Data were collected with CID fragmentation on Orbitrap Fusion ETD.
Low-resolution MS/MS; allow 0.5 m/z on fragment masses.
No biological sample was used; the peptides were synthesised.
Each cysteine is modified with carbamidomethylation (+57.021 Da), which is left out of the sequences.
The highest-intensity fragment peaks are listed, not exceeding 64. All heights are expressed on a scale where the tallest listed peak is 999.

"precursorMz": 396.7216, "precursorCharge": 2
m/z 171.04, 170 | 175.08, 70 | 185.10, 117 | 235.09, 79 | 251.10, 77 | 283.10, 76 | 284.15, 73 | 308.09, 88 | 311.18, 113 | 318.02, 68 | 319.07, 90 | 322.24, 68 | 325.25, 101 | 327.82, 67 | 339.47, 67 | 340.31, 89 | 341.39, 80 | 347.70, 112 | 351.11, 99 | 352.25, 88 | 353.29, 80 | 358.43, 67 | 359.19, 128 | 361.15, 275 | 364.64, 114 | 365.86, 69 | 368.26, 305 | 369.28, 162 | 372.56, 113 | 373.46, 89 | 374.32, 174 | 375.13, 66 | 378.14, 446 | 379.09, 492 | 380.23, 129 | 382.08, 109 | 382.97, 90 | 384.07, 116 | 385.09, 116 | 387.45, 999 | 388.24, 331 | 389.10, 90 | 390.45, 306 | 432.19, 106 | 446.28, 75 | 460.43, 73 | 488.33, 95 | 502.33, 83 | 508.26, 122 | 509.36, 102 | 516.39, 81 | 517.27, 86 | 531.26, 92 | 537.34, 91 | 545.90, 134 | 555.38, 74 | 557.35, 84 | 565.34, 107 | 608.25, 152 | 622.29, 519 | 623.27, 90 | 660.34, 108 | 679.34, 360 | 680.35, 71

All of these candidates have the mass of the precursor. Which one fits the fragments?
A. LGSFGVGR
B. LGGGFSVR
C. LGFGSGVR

B, sequence LGGGFSVR. b and y ions matched: 7 for A, 11 for B and 8 for C.

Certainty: 0.99
Fragment ions: 175.08 (y1) | 361.15 (y3) | 508.26 (y4) | 565.34 (y5) | 283.10 (y5²⁺) | 622.29 (y6) | 679.34 (y7) | 340.31 (y7²⁺) | 171.04 (b2) | 432.19 (b5) | 387.45 (parent-H2O²⁺) | 623.27 (y6 isotope) | 680.35 (y7 isotope)